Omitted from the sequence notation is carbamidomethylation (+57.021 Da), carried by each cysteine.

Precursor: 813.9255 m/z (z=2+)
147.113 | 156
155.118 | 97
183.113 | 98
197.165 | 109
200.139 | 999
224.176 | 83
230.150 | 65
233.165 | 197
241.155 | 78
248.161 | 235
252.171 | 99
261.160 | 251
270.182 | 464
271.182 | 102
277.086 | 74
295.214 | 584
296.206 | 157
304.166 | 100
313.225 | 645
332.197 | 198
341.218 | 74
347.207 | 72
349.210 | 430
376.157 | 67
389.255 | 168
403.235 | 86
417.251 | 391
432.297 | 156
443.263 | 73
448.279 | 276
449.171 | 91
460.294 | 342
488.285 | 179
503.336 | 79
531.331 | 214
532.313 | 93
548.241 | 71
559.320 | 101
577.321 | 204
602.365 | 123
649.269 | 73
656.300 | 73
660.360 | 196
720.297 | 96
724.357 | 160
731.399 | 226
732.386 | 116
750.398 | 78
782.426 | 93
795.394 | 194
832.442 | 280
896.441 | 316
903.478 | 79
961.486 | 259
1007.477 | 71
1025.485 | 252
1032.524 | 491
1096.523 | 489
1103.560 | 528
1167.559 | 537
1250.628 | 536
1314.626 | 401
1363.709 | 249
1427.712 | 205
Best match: AKLFAAETAM[+15.9949]EVTTK (99%)
Modified residues: oxidation on M10
Elemental formula: C71H119N17O24S
Calculated mass: 1625.8335 Da
Explained intensity: 80%
Backbone bonds with an ion: 13 of 14
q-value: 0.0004
Protein: Acyl-CoA dehydrogenase, C-terminal domain protein (bcd2, D5RDU9)
Protein positions: 321-335
Marked peaks: 147.113 = y1 | 248.161 = y2 | 349.210 = y3 | 448.279 = y4 | 577.321 = y5 | 724.357 = y6 | 795.394 = y7 | 896.441 = y8 | 1025.485 = y9 | 1096.523 = y10 | 1167.559 = y11 | 1314.626 = y12 | 1427.712 = y13 | 200.139 = b2 | 313.225 = b3 | 460.294 = b4 | 531.331 = b5 | 602.365 = b6 | 230.150 = y2-H2O | 660.360 = y6-CH4SO | 731.399 = y7-CH4SO | 832.442 = y8-CH4SO | 961.486 = y9-CH4SO | 1007.477 = y9-H2O | 1103.560 = y11-CH4SO | 1250.628 = y12-CH4SO | 1363.709 = y13-CH4SO | 183.113 = b2-NH3 | 295.214 = b3-H2O | 443.263 = b4-NH3 | 1032.524 = b10-H2O | 432.297 = a4 | 503.336 = a5 | 233.165 = internal LF-CO | 261.160 = internal LF | 277.086 = internal M[+15.9949]E | 332.197 = internal LFA | 376.157 = internal M[+15.9949]EV | 389.255 = internal KLF | 403.235 = internal LFAA | 449.171 = internal ETAM[+15.9949]

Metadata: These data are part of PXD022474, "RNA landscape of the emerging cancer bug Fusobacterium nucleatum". Source organism: Fusobacterium nucleatum subsp. nucleatum ATCC 23726. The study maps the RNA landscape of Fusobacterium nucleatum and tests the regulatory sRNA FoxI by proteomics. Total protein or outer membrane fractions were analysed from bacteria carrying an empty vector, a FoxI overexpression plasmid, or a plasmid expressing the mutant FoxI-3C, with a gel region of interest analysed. Conditions of this sample: strain: ATCC 23726. Digestion: trypsin. Fragmentation was carried out by HCD, with Orbitrap Fusion as the instrument.